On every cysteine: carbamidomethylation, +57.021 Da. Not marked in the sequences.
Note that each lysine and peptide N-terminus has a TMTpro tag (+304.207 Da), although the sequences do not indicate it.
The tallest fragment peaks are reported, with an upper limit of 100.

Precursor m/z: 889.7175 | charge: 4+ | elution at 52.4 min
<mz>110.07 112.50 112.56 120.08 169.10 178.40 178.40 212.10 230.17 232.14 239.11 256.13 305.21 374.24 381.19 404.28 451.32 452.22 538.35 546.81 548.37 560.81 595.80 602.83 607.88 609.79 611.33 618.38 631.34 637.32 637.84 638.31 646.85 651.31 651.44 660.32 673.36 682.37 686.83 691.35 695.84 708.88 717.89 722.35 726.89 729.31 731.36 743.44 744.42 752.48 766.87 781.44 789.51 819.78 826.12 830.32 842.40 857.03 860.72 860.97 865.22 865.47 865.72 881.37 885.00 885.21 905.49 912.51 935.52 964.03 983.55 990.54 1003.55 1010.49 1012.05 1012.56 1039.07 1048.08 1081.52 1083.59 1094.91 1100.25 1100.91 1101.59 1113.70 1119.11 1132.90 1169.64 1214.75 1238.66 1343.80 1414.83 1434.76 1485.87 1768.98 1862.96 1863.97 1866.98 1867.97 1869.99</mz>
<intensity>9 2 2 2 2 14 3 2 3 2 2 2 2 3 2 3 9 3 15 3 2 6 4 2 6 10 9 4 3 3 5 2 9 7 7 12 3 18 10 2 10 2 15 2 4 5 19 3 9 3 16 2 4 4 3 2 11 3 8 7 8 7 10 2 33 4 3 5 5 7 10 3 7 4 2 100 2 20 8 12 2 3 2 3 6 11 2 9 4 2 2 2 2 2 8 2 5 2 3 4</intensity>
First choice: S(ph)AGELPAAHTAAAPGTPGEAAETPARPGLAK
Confidence in the match: 99%
PTMs: phosphorylation on S1 | Theoretical neutral mass: 3554.8380 Da | Error: +0.8 ppm | Explained intensity: 75% | Bond coverage: 19 of 30 | Protein match: SH2B adapter protein 3 (SH2B3, Q9UQQ2) | Species: Homo sapiens | Precursor neutral mass: 3554.841 Da
Peak identities:
* 451.32 = y1
* 789.51 = y5
* 1113.70 = y8
* 1214.75 = y9
* 607.88 = y9++
* 1343.80 = y10
* 1414.83 = y11
* 1485.87 = y12
* 743.44 = y12++
* 1768.98 = y15
* 885.00 = y15++
* 935.52 = y16++
* 964.03 = y17++
* 1012.56 = y18++
* 1048.08 = y19++
* 1083.59 = y20++
* 1119.11 = y21++
* 1169.64 = y22++
* 905.49 = y26+++
* 729.31 = b4
* 842.40 = b5
* 1010.49 = b7
* 1081.52 = b8
* 609.79 = b9++
* 660.32 = b10++
* 695.84 = b11++
* 731.36 = b12++
* 766.87 = b13++
* 1003.55 = y18-H2O++
* 1039.07 = y19-H2O++
* 631.34 = b4-H3PO4
* 744.42 = b5-H3PO4
* 912.51 = b7-H3PO4
* 983.55 = b8-H3PO4
* 560.81 = b9-H3PO4++
* 611.33 = b10-H3PO4++
* 651.31 = b10-H2O++
* 646.85 = b11-H3PO4++
* 686.83 = b11-H2O++
* 682.37 = b12-H3PO4++
* 722.35 = b12-H2O++
* 1434.76 = b13-H3PO4
* 717.89 = b13-H3PO4++
* 865.22 = prec-H3PO4++++
* 885.21 = prec-H2O++++
* 169.10 = internal-PA
* 239.11 = internal-HT
* 256.13 = internal-PGT
* 381.19 = internal-AAHT
* 110.07 = imm. H
* 305.21 = intact tag
* 865.47 = prec-H3PO4++++ 13C
* 865.72 = prec-H3PO4++++ 13C2

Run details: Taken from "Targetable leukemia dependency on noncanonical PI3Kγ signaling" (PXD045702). This one is from Homo sapiens. Sample conditions: extract: phosphopeptide enrichment (Fe-NTA). Digest: trypsin. The peptide ions were fragmented by HCD; the mass spectrometer was Orbitrap Fusion Lumos.